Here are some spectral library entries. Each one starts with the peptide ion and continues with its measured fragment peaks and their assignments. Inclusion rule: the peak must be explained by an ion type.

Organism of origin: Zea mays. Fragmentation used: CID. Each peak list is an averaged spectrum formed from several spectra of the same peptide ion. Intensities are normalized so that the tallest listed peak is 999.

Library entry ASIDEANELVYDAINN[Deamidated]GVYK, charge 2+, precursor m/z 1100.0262
310.17 = 230 <y2>
466.26 = 253 <y4>
516.22 = 345 <b5>
569.25 = 265 <b6-H2O>
581.28 = 436 <y5>
587.26 = 367 <b6>
695.33 = 911 <y6>
701.30 = 262 <b7>
808.41 = 398 <y7>
812.33 = 262 <b8-H2O>
813.32 = 375 <b8-NH3>
830.34 = 777 <b8>
879.44 = 413 <y8>
925.41 = 253 <b9-H2O>
926.40 = 312 <b9-NH3>
943.42 = 627 <b9>
994.47 = 620 <y9>
1024.48 = 244 <b10-H2O>
1025.47 = 286 <b10-NH3>
1042.49 = 750 <b10>
1091.01 = 267 <p-H2O++>
1091.50 = 521 <p-NH3++>
1157.53 = 999 <y10>
1256.60 = 438 <y11>
1369.68 = 235 <y12>
Assignment confidence: 95%